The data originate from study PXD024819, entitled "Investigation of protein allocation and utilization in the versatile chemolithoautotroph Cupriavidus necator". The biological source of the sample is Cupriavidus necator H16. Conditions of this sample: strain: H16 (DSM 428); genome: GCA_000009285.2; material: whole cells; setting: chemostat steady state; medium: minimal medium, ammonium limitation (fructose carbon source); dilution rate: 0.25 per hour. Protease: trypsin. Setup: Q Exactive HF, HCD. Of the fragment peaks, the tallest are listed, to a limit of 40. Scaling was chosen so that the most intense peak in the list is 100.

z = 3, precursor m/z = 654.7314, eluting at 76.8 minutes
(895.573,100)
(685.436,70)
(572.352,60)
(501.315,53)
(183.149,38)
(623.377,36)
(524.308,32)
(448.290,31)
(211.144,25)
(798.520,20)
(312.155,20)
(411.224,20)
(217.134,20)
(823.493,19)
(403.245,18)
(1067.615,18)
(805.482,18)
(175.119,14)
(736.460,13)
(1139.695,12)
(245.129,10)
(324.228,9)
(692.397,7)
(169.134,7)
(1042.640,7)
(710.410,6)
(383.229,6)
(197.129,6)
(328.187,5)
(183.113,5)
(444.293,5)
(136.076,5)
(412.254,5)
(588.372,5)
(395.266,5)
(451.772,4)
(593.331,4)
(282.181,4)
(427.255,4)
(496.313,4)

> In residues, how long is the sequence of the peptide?
A total of 19 residues.

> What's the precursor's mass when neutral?
The m/z less the proton mass (1.00728), all multiplied by 3, is 1961.172 Da.

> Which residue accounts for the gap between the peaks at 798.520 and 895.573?
Observed 97.053, residue mass 97.053, matched to proline (P).

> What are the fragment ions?
y1 = 175.119, y4 = 444.293, y5 = 501.315, y6 = 572.352, y7 = 685.436, y8 = 798.520, y9 = 895.573, y9^2 = 448.290, y10 = 1042.640, y11 = 1139.695, b2 = 197.129, b3 = 312.155, b4 = 411.224, b5 = 524.308, b6 = 623.377, b7 = 736.460, b8 = 823.493, b10 = 1067.615, b8-H2O = 805.482, a2 = 169.134, a4 = 383.229, a5 = 496.313, int. PI-CO = 183.149, int. PI = 211.144, int. PF-CO = 217.134, int. PF = 245.129, int. PIL = 324.228, int. DVL = 328.187, int. PILA = 395.266, int. VDVL = 427.255

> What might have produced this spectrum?
PVDVLVLSPFPILAGAVVR 0.99

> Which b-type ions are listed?
b2, b3, b4, b5, b6, b7, b8 and b10.

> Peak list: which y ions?
y1, y4, y5, y6, y7, y8, y9, y10 and y11.

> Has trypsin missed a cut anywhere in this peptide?
Count: 0.